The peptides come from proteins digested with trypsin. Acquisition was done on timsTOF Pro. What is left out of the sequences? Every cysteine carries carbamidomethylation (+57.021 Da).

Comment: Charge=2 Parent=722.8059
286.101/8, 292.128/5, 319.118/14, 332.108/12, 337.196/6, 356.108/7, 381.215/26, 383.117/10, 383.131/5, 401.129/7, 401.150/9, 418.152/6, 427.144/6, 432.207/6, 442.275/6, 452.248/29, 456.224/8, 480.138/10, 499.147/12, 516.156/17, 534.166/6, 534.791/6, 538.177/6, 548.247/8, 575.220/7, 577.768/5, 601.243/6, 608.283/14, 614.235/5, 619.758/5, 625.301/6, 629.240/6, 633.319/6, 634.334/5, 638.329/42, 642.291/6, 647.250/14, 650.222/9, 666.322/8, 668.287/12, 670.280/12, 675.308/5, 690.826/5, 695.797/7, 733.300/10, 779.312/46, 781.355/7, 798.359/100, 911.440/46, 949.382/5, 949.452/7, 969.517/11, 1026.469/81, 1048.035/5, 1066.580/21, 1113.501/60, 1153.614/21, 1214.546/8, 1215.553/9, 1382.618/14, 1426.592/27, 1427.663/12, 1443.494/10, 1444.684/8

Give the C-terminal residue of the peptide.
Lysine, K.

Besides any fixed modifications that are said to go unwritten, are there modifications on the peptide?
No, none to report.

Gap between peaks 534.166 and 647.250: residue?
Between the peaks lies a gap of 113.084, matching leucine or isoleucine (L/I), for which the residue mass is 113.084.

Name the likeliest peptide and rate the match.
  DDTSDICWASFK (99%)

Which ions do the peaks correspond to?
{"b3+": 332.11, "y3+": 381.22, "b4-H2O+": 401.13, "CWA internal": 418.15, "y4+": 452.25, "y7++": 456.22, "b5-H2O+": 516.16, "b5+": 534.17, "y9-H2O++": 548.25, "b6-H2O+": 629.24, "y5+": 638.33, "b6+": 647.25, "y6+": 798.36, "y7+": 911.44, "y8+": 1026.47, "y9+": 1113.50, "y10+": 1214.55, "y10+ iso1": 1215.55}

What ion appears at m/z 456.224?
It is y7++ at m/z 456.224: the last 7 residues (ICWASFK), charge 2+.

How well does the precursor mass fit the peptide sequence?
The deviation from the calculated m/z of 722.8061 is -0.3 ppm.